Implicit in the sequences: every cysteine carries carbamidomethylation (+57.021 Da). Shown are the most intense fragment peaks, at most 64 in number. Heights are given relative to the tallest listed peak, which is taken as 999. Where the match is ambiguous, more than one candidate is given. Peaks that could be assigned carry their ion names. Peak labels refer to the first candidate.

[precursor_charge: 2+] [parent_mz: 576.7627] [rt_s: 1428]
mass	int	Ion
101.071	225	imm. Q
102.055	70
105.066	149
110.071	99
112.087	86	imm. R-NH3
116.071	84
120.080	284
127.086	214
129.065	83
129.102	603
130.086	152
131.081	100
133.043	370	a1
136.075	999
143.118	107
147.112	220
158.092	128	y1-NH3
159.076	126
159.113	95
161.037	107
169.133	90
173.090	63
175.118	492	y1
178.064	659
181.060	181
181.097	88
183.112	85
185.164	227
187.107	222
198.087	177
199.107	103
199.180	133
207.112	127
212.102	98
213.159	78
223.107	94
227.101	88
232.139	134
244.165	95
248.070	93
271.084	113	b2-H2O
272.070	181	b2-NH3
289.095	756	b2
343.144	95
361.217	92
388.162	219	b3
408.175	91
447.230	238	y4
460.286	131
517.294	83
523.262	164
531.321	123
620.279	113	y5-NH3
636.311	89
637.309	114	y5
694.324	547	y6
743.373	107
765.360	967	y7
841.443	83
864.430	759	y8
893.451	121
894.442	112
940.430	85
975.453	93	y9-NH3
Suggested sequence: CQVAGW[Trp->Kynurenin]GSQR
Assignment confidence: 90%
Next best: -
Modifications: oxidation to kynurenine on W6 | Molecular formula: C46H73N17O16S | Matched intensity: 41% | Protein: Azurocidin (AZU1, P20160) | Protein positions: 149-158 | Organism: Homo sapiens | Measured neutral mass: 1151.511 Da

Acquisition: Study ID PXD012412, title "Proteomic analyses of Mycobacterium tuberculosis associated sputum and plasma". Organisms in this study: Mycobacterium tuberculosis and Homo sapiens. Enzyme: trypsin. For these measurements the instrument was Q Exactive and fragmentation was done by HCD.